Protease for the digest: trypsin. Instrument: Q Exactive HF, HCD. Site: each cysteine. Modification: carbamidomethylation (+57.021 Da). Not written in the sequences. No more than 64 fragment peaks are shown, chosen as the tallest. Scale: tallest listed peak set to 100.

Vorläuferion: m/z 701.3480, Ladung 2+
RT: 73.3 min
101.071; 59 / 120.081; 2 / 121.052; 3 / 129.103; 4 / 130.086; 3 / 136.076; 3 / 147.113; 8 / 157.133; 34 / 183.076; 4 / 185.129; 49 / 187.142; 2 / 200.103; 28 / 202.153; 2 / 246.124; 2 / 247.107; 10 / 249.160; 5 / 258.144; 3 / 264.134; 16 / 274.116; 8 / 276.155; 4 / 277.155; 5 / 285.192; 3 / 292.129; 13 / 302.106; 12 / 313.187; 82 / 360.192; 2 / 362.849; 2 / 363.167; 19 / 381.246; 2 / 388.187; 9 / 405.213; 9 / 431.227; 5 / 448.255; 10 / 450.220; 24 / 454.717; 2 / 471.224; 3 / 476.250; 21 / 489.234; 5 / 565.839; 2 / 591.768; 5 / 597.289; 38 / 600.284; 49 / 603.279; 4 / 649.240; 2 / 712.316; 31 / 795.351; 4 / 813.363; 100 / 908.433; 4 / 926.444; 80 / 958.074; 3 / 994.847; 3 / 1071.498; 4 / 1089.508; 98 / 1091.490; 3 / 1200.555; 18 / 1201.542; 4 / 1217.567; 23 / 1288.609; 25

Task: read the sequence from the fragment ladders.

The precursor ion (m/z 701.3480, charge 2+) has a neutral mass of 1400.681 Da.

y ions, from the C-terminus, starting at water plus a proton (19.018):
y1 147.113: +128.095 = K
y2 276.155: +129.042 = E
y4 450.220: +174.065 = maybe S + S
y5 597.289: +147.069 = F
y6 712.316: +115.027 = D
y7 813.363: +101.047 = T
y8 926.444: +113.081 = L/I
y9 1089.508: +163.064 = Y
y10 1217.567: +128.059 = Q
y11 1288.609: +71.042 = A
MH+ exceeds the last y ion by 113.08, corresponding to L/I

The b-ion series, read from the N-terminus, with a start of 1.007 (one proton):
b2 185.129: +184.122 = a gap that could be A + L/I
b3 313.187: +128.058 = Q
b4 476.250: +163.063 = Y

Reading, N- to C-terminus: LAQYLTDF<gap 174.065>EK (unresolved stretches are given as masses). L is written for L/I.

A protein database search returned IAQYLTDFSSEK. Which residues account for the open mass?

The gap of 174.065 is SS, calculated 174.064.
Peptide mass: 1400.682 Da (calculated).

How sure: 99%
Fragment annotation: 101.07 is immonium Q, 120.08 is immonium F, 129.10 is y1-H2O, 130.09 is y1-NH3, 136.08 is immonium Y, 147.11 is y1, 157.13 is a2, 185.13 is b2, 200.10 is int(AQ), 249.16 is int(YL-CO), 258.14 is y2-H2O, 264.13 is int(QY-CO), 276.16 is y2, 277.16 is int(YL), 285.19 is a3, 292.13 is int(QY), 313.19 is b3, 363.17 is int(AQY), 405.21 is int(QYL), 448.26 is a4, 450.22 is y4, 454.72 is y8-H2O^2+, 476.25 is b4, 597.29 is y5, 600.28 is y10-H2O^2+, 712.32 is y6, 795.35 is y7-H2O, 813.36 is y7, 908.43 is y8-H2O, 926.44 is y8, 1071.50 is y9-H2O, 1089.51 is y9, 1217.57 is y10, 1288.61 is y11